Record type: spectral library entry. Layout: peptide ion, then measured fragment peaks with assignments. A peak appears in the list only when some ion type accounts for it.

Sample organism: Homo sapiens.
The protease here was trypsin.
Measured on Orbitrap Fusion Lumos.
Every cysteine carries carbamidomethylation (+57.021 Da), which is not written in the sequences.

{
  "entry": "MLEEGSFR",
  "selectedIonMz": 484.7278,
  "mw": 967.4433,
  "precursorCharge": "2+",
  "peaks": [[104.052, 0.25, "immonium M"], [120.080, 0.08, "immonium F"], [158.092, 0.05, "y1-NH3"], [175.118, 0.16, "y1"], [215.139, 0.08, "int LE-CO"], [217.137, 0.97, "a2"], [243.134, 0.05, "int LE"], [245.132, 0.18, "b2"], [305.160, 0.04, "y2-NH3"], [409.221, 0.03, "y3"], [466.241, 0.32, "y4"], [595.284, 0.38, "y5"], [706.317, 0.11, "y6-H2O"], [707.310, 0.06, "y6-NH3"], [724.324, 1.00, "y6"], [819.400, 0.03, "y7-H2O"], [837.407, 0.32, "y7"]]
}
Match confidence: very strong, 99%

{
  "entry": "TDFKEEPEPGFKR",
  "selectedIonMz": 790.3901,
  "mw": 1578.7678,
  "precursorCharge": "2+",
  "peaks": [[155.080, 0.05, "int PG"], [175.118, 0.17, "y1"], [217.080, 0.08, "b2"], [276.170, 0.21, "int FK"], [593.292, 0.06, "a5"], [603.276, 0.10, "b5-H2O"], [604.355, 0.35, "y5"], [608.815, 0.10, "y10²⁺"], [621.286, 0.17, "b5"], [682.355, 0.27, "y11²⁺"], [722.335, 0.07, "a6"], [750.330, 0.22, "b6"], [781.381, 0.08, "precursor-H2O²⁺"], [781.885, 0.15, "precursor-NH3²⁺"], [830.452, 1.00, "y7"], [847.371, 0.06, "b7"], [959.492, 0.38, "y8"], [1070.508, 0.09, "y9-H2O"], [1088.534, 0.68, "y9"], [1216.617, 0.09, "y10"]]
}
Match confidence: very strong, 99%